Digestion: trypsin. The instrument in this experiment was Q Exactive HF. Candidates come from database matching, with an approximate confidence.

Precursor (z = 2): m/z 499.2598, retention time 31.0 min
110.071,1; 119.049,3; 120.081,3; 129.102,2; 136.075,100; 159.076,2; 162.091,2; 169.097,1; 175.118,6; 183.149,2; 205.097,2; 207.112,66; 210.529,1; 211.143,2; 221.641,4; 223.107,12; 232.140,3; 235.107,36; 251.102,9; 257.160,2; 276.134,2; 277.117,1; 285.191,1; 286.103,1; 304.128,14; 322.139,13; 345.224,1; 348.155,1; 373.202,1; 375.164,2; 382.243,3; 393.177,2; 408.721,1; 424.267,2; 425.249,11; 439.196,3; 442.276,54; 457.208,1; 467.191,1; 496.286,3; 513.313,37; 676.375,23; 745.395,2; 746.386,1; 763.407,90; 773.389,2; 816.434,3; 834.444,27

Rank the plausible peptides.
YASYAPLGR [99%]

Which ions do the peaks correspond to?
136.08 -> imm(Y); 159.08 -> int(AS); 169.10 -> int(AP); 175.12 -> y1; 183.15 -> int(PL-CO); 207.11 -> a2; 211.14 -> int(PL); 221.64 -> y4(2+); 223.11 -> int(SY-CO); 232.14 -> y2; 235.11 -> b2; 251.10 -> int(SY); 257.16 -> y5(2+); 304.13 -> b3-H2O; 322.14 -> b3; 345.22 -> y3; 373.20 -> y7-H2O(2+); 393.18 -> int(ASYA); 408.72 -> y8-H2O(2+); 424.27 -> y4-H2O; 425.25 -> y4-NH3; 442.28 -> y4; 467.19 -> b4-H2O; 496.29 -> y5-NH3; 513.31 -> y5; 676.38 -> y6; 745.40 -> y7-H2O; 746.39 -> y7-NH3; 763.41 -> y7; 816.43 -> y8-H2O; 834.44 -> y8

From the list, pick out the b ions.
b2 and b3.

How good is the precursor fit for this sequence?
Referenced to the computed m/z of 499.2587, the error is +2.2 ppm.